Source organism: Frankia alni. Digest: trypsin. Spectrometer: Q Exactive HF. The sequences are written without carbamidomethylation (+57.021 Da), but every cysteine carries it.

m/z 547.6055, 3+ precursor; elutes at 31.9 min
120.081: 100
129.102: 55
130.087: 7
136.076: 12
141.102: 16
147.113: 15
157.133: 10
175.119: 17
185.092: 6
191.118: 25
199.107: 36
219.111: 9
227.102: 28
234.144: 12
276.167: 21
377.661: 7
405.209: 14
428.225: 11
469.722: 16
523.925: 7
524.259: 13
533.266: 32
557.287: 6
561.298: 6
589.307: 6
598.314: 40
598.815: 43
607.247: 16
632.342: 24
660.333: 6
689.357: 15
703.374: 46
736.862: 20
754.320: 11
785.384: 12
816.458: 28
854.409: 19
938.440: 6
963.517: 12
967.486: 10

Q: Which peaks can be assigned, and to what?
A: 175.119 is y1 | 276.167 is y2 | 405.209 is y3 | 533.266 is y4 | 632.342 is y5 | 703.374 is y6 | 816.458 is y7 | 963.517 is y8 | 736.862 is y12 2+ | 785.384 is y13 2+ | 523.925 is y13 3+ | 938.440 is b8 | 469.722 is b8 2+ | 141.102 is a2 | 607.247 is int PDQEH | 754.320 is int PDQEHF | 120.081 is imm F

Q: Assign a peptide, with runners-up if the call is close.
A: APDQEHFLAVQETR - 99%